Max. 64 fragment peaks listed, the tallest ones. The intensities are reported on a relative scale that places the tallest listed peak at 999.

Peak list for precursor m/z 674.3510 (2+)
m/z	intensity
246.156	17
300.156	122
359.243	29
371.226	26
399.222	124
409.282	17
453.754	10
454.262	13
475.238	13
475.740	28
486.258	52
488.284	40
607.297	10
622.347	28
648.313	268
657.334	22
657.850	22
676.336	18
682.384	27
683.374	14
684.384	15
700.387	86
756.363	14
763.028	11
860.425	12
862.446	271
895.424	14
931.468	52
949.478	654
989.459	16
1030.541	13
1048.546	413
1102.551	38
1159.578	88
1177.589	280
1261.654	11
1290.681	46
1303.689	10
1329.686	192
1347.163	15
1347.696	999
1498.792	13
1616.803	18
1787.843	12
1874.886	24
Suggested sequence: GLEVSK[hydroxyisobutyryl]C[Carbamidomethyl]EIAR
Reliability: 90%
Elemental formula: C56H98N16O20S; Matched intensity: 87%; Bonds covered: 9 of 10; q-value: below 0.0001; Protein match: Coronin-1B (Coro1b, Q9WUM3); Protein positions: 326-336; Measured neutral mass: 1346.687 Da
Fragment assignments:
m/z 1347.696: precursor
m/z 949.478: y7
m/z 1048.546: y8
m/z 1177.589: y9
m/z 862.446: y6
m/z 648.313: y5
m/z 399.222: b4
m/z 300.156: b3
m/z 1159.578: y9-H2O
m/z 700.387: b6
m/z 486.258: b5
m/z 931.468: y7-H2O
m/z 1290.681: y10
m/z 488.284: y4
m/z 1102.551: b9
m/z 359.243: y3
m/z 682.384: b6-H2O
m/z 371.226: a4
m/z 246.156: y2
m/z 989.459: b8
m/z 475.238: y7²⁺
m/z 1030.541: y8-H2O
m/z 860.425: b7

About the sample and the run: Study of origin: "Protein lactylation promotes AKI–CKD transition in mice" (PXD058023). Sample source (organism): Mus musculus. Sample details: material: kidney. Proteins were cut into peptides with trypsin. Instrument for these spectra: timsTOF Pro. Fragment m/z values are singly charged equivalents where a charge could be assigned, and as recorded otherwise.